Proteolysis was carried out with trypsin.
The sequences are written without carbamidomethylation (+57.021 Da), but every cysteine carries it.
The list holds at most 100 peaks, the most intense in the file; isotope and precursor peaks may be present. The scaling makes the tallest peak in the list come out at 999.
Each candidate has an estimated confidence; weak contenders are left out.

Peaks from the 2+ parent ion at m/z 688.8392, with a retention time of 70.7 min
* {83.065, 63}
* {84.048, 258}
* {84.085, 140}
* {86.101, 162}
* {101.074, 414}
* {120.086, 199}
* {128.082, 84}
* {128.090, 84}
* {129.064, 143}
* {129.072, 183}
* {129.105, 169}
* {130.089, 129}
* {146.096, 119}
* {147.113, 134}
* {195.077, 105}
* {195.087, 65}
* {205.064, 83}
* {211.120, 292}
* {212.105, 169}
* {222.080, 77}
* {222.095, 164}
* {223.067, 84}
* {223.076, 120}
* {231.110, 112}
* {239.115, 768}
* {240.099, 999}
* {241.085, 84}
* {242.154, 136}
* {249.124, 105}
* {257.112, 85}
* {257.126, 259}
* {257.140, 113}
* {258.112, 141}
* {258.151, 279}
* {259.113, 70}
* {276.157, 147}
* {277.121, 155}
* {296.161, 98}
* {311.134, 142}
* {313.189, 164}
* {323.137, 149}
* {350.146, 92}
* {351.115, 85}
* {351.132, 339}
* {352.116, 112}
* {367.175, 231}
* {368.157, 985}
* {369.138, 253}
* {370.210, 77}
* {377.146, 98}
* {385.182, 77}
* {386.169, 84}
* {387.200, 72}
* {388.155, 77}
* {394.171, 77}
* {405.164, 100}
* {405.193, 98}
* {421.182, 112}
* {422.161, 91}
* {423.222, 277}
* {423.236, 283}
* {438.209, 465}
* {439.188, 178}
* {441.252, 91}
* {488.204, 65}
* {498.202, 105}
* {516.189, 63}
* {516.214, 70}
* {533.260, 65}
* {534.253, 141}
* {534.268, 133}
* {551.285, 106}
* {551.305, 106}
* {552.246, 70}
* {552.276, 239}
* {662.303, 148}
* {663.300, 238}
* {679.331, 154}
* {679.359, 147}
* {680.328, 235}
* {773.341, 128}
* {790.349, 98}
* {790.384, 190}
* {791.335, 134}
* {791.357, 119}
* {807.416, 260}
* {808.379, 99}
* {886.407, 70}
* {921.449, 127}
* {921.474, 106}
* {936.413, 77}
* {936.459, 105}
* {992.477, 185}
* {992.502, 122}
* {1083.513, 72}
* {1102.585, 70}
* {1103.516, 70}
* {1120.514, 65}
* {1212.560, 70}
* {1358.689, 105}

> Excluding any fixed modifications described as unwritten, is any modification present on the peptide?
No, there is none to report.

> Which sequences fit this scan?
QQQALQQEFEK
Estimated confidence: 99%

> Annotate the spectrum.
y1	147.11
y2	276.16
y3	423.22
y4	552.28
y5	680.33
y6	808.38
y7	921.47
y8	992.50
b2	257.13
b3	385.18
y1-NH3	130.09
y4-H2O	534.25
y5-H2O	662.30
y5-NH3	663.30
y6-H2O	790.38
y6-NH3	791.36
y9-NH3	1103.52
b2-H2O	239.12
b2-NH3	240.10
b3-H2O	367.18
b3-NH3	368.16
b4-H2O	438.21
b4-NH3	439.19
b5-H2O	551.29
b6-H2O	679.36
b7-H2O	807.42
b8-H2O	936.46
b9-H2O	1083.51
b10-H2O	1212.56
int(EF-CO)	249.12
int(EF)	277.12
int(QAL)	313.19
int(LQQ)	370.21
int(QQE)	386.17

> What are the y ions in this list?
y1, y2, y3, y4, y5, y6, y7 and y8.

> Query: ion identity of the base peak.
The ion b2-NH3 accounts for m/z 240.099: the first 2 residues (QQ), charge 1+ after loss of ammonia.

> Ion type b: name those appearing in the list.
b2 and b3.

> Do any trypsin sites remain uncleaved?
None present.